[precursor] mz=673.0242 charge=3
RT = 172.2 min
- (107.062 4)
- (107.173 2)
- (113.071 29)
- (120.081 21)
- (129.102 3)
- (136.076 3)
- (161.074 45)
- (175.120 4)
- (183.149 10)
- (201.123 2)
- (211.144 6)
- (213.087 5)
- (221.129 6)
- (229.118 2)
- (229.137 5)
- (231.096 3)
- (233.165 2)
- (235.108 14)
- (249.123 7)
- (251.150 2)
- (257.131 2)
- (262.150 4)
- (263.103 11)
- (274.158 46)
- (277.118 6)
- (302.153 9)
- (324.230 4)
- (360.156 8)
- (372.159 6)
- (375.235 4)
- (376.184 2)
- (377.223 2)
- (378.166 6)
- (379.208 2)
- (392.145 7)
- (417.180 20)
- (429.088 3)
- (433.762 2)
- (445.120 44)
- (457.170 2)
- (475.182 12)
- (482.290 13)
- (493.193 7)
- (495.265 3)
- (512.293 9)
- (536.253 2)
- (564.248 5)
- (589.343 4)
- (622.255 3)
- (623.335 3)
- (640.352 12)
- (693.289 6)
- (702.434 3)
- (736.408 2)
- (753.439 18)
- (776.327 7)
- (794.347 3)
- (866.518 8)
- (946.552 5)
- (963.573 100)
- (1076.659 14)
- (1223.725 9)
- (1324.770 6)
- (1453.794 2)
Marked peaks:
* 120.081 = imm(F)
* 161.074 = a1
* 175.120 = y1
* 183.149 = internal LP-CO
* 201.123 = internal IS
* 211.144 = internal LP
* 213.087 = internal ET-H2O
* 221.129 = internal TF-CO
* 229.118 = internal LD
* 231.096 = internal ET
* 235.108 = internal DF-CO
* 249.123 = internal TF
* 251.150 = internal HI
* 262.150 = y2
* 263.103 = internal DF
* 274.158 = a2
* 277.118 = internal FE
* 302.153 = b2
* 324.230 = internal LPI
* 360.156 = internal FET-H2O
* 375.235 = y3
* 376.184 = internal LDF
* 377.223 = y6++
* 378.166 = internal FET
* 379.208 = internal LQH
* 392.145 = internal DFE
* 417.180 = b3
* 433.762 = y7++
* 482.290 = y8++
* 493.193 = internal DFET
* 495.265 = y4-NH3
* 512.293 = y4
* 536.253 = a4
* 564.248 = b4
* 589.343 = internal PILQH
* 640.352 = y5
* 693.289 = b5
* 702.434 = internal PILQHI
* 736.408 = y6-NH3
* 753.439 = y6
* 776.327 = b6-H2O
* 794.347 = b6
* 866.518 = y7
* 946.552 = y8-NH3
* 963.573 = y8
* 1076.659 = y9
* 1223.725 = y10
* 1324.770 = y11
Peptide: [Carbamidomethyl]-MLDFETFLPILQHISR
Confidence: favoured
Other possibilities: none
Precursor neutral mass: 2016.051 Da

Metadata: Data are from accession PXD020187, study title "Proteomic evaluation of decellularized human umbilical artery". Sample source (organism): Homo sapiens. Proteomic characterisation of human umbilical arteries before and after a detergent-based decellularization protocol, to judge preservation of extracellular matrix and cytoskeletal proteins for small diameter vascular grafts. Native (n=5) and decellularized (n=5) arteries were compared by label-free LC-MS/MS. Digestion of the proteins employed trypsin. Instrument: LTQ, HCD.